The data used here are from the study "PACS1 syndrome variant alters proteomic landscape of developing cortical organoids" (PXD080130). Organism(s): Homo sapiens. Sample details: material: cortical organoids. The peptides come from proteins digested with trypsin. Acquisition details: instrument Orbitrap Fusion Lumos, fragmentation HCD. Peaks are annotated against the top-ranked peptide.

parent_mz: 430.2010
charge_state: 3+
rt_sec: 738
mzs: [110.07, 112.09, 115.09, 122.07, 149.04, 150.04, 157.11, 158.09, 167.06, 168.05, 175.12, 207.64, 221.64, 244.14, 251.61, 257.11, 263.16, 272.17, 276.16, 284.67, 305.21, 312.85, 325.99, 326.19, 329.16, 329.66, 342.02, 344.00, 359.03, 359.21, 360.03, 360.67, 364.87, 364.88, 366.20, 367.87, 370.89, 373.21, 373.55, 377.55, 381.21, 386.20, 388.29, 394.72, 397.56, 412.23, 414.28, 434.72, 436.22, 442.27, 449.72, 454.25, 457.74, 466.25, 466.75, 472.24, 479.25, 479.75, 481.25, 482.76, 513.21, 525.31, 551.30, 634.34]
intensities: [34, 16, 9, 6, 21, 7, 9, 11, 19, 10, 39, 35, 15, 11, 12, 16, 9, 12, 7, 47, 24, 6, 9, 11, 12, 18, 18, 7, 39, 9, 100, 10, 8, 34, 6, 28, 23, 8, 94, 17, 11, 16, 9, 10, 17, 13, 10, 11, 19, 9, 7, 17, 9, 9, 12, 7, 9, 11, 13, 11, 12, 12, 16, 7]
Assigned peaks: 175.12 [y1], 442.27 [b1], 221.64 [b1++], 360.67 [b3++], 157.11 [y1-H2O], 158.09 [y1-NH3], 244.14 [y2-H3PO4], 284.67 [y5-H3PO4++], 525.31 [b2-H3PO4], 263.16 [b2-H3PO4++], 414.28 [a1], 110.07 [immonium H], 112.09 [immonium R-NH3], 305.21 [cleaved tag]
Peptide call: [TMTpro]-HT[Phospho]PARS[Phospho]R
Chance of being right: 99%
Modified residues: a TMTpro tag on the N-terminus, phosphorylation on T2 and phosphorylation on S6 | Chemical formula: C41[13C]7H84N16[15N]2O19P2 | Error: +0.1 ppm | Share of listed intensity explained: 23% | Cleavages seen: 3 of 6 | Protein: Transformer-2 protein homolog beta (TRA2B, P62995) | Residues: 32-38 | Species: Homo sapiens | Neutral mass: 1287.581 Da | Residues whose order the peaks leave open: T2-P3, A4-S6